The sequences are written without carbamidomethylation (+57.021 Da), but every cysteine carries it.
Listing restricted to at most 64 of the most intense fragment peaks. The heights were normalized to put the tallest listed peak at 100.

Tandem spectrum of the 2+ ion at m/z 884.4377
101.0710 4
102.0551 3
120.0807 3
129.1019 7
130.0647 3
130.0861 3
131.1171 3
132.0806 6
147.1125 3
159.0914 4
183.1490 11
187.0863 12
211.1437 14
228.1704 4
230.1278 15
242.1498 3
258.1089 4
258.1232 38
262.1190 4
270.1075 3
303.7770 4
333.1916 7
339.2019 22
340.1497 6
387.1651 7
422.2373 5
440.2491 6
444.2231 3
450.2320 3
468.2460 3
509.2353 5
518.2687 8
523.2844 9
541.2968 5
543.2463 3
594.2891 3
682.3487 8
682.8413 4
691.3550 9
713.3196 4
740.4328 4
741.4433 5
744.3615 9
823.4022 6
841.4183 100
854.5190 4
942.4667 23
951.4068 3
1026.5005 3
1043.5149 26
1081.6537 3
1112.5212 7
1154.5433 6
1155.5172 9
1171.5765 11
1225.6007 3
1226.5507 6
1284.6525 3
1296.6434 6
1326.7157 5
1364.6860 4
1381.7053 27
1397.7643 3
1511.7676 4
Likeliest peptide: AWEPLQTTPPEGQWK
Confidence in the match: firm
Chemical formula: C82H118N20O24 | Precursor error: -1.1 ppm | Cleavages seen: 11 of 14 | Residues the ladder does not order: A1-W2, P10-E11, G12-Q13
What each peak is: y7 = 841.4183 | b2 = 258.1232 | y12 = 1381.7053 | y9 = 1043.5149 | y8 = 942.4667 | PLQ internal = 339.2019 | a2 = 230.1278 | PL internal = 211.1437 | y10 = 1171.5765 | PL-CO internal = 183.1490 | y6 = 744.3615 | y12(2+) = 691.3550 | y4 = 518.2687 | y12-H2O(2+) = 682.3487 | b3 = 387.1651 | y2 = 333.1916 | y1-H2O = 129.1019 | y7-H2O = 823.4022 | y10-NH3 = 1154.5433 | PLQT internal = 440.2491 | PPEGQ internal = 509.2353 | PLQTT internal = 541.2968 | imm W = 159.0914 | imm Q = 101.0710 | y12-NH3(2+) = 682.8413 | y12-NH3 = 1364.6860 | imm E = 102.0551 | LQ internal = 242.1498 | y1-NH3 = 130.0861 | y11 = 1284.6525 | y1 = 147.1125 | EPLQ internal = 468.2460 | y3-NH3 = 444.2231

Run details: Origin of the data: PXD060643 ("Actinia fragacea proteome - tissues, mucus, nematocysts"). The origin of the sample is Actinia fragacea. The digestion used trypsin. Analysis was carried out on Q Exactive HF.